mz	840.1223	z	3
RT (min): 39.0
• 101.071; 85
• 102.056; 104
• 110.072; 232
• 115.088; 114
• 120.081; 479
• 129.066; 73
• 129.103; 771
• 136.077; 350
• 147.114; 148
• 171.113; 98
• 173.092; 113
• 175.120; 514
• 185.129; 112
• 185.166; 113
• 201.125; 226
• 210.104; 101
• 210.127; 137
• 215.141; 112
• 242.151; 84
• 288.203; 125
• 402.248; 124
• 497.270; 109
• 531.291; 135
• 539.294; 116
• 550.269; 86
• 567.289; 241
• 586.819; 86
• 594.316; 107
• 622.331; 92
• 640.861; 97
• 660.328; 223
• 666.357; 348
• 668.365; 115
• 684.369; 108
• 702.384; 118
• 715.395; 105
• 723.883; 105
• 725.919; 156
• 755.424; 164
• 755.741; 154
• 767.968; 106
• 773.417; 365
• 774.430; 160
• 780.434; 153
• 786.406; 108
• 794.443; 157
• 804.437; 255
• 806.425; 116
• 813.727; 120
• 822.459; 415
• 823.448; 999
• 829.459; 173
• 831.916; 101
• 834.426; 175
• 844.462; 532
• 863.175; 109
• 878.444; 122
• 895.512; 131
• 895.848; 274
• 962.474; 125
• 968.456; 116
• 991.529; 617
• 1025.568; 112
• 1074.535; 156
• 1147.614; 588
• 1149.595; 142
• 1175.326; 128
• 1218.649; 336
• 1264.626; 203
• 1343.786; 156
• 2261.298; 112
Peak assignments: imm E (102.056), imm F (120.081), y1+ (175.120), int. IAG (242.151), y2+ (288.203), y4+ (402.248), y5+ (531.291), b11-NH3++ (550.269), b12++ (594.316), y6+ (660.328), y13++ (666.357), y7+ (773.417), b7-H2O+ (786.406), b7+ (804.437), parent-NH3+++ (834.426), y8+ (844.462), y9+ (991.529), y11+ (1147.614), y12+ (1218.649)
Rank 1: LKNM[Oxidation]VTTPGGTAIAGVFALEEGGLR
Match confidence: 0.98
Runners-up: n/a
Modifications: oxidation on M4 | Intensity explained: 37% | Backbone bonds with an ion: 12 of 24 | From protein: Pyrroline-5-carboxylate reductase (proC, A0A1M6CFV4) | Location: 227-251 | Neutral mass: 2517.345 Da

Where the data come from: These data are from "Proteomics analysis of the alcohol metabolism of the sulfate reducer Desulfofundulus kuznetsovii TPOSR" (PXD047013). Sample origin: Desulfofundulus sp. TPOSR. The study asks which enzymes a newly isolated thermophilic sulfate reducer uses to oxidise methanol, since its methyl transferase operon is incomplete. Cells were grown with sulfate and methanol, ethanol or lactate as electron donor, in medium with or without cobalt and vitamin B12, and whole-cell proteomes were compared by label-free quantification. Sample details: strain: TPOSR (DSM 110707); genome: GCF_011393055.1; material: cells; treatment: lactate (20 mM) as electron donor; time: mid-exponential phase. Proteins were cut into peptides with trypsin. Setup: Orbitrap Exploris 480, HCD.